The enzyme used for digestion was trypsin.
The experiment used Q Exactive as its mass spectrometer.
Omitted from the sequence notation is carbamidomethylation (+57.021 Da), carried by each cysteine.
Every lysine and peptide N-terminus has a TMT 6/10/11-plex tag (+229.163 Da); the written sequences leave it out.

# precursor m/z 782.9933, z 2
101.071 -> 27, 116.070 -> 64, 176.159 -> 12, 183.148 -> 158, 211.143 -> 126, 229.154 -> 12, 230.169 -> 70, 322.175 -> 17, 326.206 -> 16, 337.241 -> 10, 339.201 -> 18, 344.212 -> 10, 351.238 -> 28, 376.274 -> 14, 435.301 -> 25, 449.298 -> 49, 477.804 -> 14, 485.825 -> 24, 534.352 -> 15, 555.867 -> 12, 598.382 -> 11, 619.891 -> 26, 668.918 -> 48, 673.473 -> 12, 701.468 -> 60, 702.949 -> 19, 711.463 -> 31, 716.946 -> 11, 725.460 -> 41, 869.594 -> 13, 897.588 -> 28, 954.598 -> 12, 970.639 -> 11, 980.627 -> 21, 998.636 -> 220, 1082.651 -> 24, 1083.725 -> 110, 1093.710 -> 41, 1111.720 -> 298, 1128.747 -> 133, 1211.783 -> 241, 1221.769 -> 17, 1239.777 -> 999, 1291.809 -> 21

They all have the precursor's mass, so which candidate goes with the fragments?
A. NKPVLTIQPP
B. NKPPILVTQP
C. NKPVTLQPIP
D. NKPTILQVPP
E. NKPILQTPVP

Answer: C

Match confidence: 0.99
Peak assignments: 101.071 -> imm. Q | 116.070 -> y1 | 211.143 -> y2-H2O | 229.154 -> y2 | 230.169 -> cleaved tag | 326.206 -> y3 | 339.201 -> int(LQP) | 344.212 -> b1 | 668.918 -> b8++ | 673.473 -> a2 | 701.468 -> b2 | 716.946 -> b9-NH3++ | 725.460 -> b9++ | 869.594 -> a4 | 897.588 -> b4 | 970.639 -> a5 | 980.627 -> b5-H2O | 998.636 -> b5 | 1083.725 -> a6 | 1093.710 -> b6-H2O | 1111.720 -> b6 | 1211.783 -> a7 | 1221.769 -> y9 | 1239.777 -> b7